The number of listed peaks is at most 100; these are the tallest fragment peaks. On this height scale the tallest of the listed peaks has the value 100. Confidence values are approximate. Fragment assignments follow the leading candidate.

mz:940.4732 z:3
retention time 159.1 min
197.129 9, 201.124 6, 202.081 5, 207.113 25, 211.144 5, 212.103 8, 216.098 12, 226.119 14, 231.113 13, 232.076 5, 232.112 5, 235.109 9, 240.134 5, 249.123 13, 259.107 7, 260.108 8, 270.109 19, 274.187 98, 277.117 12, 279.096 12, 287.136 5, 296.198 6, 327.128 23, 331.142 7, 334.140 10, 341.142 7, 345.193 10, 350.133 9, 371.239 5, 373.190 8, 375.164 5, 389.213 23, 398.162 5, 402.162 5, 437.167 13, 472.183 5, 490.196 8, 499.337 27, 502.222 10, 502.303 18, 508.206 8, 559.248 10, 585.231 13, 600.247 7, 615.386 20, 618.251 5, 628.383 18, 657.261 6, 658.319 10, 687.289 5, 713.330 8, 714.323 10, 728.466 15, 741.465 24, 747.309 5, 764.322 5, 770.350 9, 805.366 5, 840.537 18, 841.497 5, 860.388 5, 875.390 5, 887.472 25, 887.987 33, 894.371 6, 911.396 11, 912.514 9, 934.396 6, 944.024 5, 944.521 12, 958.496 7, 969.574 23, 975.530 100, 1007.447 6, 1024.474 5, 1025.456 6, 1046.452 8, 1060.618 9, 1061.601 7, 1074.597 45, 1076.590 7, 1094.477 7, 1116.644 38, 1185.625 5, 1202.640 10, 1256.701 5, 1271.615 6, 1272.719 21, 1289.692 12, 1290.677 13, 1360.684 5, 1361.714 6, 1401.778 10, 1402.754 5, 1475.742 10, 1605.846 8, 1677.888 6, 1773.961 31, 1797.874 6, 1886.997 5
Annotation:
212.10,GPG internal
226.12,PAG internal
249.12,a2
259.11,b2-H2O
270.11,PGD internal
277.12,b2
327.13,GPGD internal
331.14,AC[Carbamidomethyl]V internal
334.14,b3
371.24,y6^2+
373.19,C[Carbamidomethyl]VI internal
499.34,y4
559.25,PAGFEG internal
585.23,b6-H2O
600.25,PGDAC[Carbamidomethyl]V internal
628.38,y5
741.47,y6
840.54,y7
887.47,y16^2+
944.02,y17^2+
944.52,y17^2+ isotope
969.57,y8
1046.45,b10
1116.64,y9
1272.72,y11
1401.78,y12
1605.85,y14
1773.96,y16
Proposed sequence: EFGPGDAC[Carbamidomethyl]VIPAGFEGVFEVLEPVRK [almost certain, 99%]
PTMs: carbamidomethylation on C8 | Molecular formula: C129H195N31O38S | Monoisotopic mass: 2818.4000 Da | Error: -0.8 ppm | Share of listed intensity explained: 34% | Bonds covered: 13 of 25 | Source protein: (S)-ureidoglycine aminohydrolase cupin domain-containing protein (Rmet_4007, Q1LG51) | Organism: Cupriavidus metallidurans
Likely co-fragmented peptide: SFNSAEQFLSAYDASQVSC[Carbamidomethyl]LILDVR/3 at m/z 940.79, with b2 235.11, y2 274.19, y3 389.21, y4 502.30, y5 615.39, y6 728.47, b7 764.32, b8 911.40, y8 975.53, b9 1024.47, y9 1074.60, y11 1289.69

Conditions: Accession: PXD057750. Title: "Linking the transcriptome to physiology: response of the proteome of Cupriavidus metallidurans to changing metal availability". The sample was sourced from Cupriavidus metallidurans CH34. Sample details: medium: Tris-buffered mineral salt medium with sodium gluconate. The protease used was trypsin. Instrument = Orbitrap Exploris 480; fragmentation = HCD.